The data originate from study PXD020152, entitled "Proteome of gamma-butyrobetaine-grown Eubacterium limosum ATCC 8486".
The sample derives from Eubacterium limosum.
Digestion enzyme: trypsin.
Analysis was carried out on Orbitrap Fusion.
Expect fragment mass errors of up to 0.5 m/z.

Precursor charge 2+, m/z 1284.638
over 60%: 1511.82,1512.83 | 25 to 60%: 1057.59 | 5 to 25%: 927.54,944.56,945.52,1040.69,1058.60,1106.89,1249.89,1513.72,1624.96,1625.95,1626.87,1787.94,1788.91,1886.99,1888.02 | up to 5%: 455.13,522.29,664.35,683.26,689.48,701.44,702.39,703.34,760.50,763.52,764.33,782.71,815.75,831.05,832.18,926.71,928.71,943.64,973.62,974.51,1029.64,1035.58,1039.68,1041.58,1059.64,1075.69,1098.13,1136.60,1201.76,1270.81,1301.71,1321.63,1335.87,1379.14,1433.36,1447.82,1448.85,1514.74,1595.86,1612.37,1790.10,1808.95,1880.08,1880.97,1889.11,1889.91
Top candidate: ELNPEVVYIPDYYNVAGPIM(ox)QK [highly likely]
Theoretical neutral mass: 2567.2618 Da | Explained intensity: 76% | Bond coverage: 8 of 21 | Precursor neutral mass: 2567.261 Da
Fragment annotation: 664.35 b6-H2O, 689.48 y6, 760.50 y7, 763.52 b7-H2O, 927.54 b8-NH3, 928.71 b8-NH3+i, 944.56 b8, 945.52 b8+i, 973.62 y9, 1029.64 a9, 1039.68 b9-H2O, 1040.69 b9-NH3, 1041.58 b9-NH3+i, 1057.59 b9, 1058.60 b9+i, 1106.89 y19²⁺, 1511.82 y13, 1512.83 y13+i, 1595.86 b13, 1624.96 y14, 1625.95 y14+i, 1787.94 y15, 1788.91 y15+i, 1808.95 b15, 1880.08 b16, 1886.99 y16, 1888.02 y16+i